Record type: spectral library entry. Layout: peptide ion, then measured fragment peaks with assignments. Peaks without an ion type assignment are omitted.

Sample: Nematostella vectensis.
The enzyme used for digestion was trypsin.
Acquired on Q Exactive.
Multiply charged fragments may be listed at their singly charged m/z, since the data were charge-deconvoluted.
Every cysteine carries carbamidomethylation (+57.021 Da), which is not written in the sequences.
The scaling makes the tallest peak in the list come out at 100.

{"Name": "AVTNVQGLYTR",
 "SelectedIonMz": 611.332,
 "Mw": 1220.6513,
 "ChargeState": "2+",
 "mz_values": [86.097,136.076,143.118,171.113,175.119,244.165,609.336,737.393,836.467,950.511,1051.552],
 "intensity_values": [100.0,22.4,34.7,27.9,15.2,9.9,46.0,53.1,17.9,13.8,25.4],
 "annotation": ["imm(L/I)","imm(Y)","a2","b2","y1","a3","y5","y6","y7","y8","y9"]}
P(correct): 99%

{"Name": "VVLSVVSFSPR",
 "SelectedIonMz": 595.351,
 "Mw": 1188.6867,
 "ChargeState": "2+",
 "mz_values": [86.097,171.149,199.144,201.123,255.146,272.171,312.229,381.249,399.262,506.273,593.304,692.372,791.437,878.472,991.555],
 "intensity_values": [45.6,98.9,100.0,7.8,6.6,6.4,8.6,30.6,9.6,11.7,51.0,81.8,34.9,71.2,92.0],
 "annotation": ["imm(L/I)","a2","b2","int. LS","y2-NH3","y2","b3","b4-H2O","b4","y4","y5","y6","y7","y8","y9"]}
P(correct): 99%

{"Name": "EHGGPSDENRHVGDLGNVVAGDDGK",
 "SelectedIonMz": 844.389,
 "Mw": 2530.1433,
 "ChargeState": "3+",
 "mz_values": [204.134,249.098,267.109,306.119,319.161,324.130,363.141,491.210,562.247,661.317,1216.570,1469.615,1753.759,1771.777,2151.010,2265.052,2402.091,2531.152],
 "intensity_values": [31.6,37.3,36.1,11.7,18.8,8.7,8.9,26.5,32.5,14.7,13.7,10.0,22.8,13.7,12.0,67.2,37.1,100.0],
 "annotation": ["y2","b2-H2O","b2","b3-H2O","y3","b3","b4-H2O","y5","y6","y7","y13","b14-H2O","b17-H2O","b17","y21","y23","y24","precursor"]}
P(correct): 99%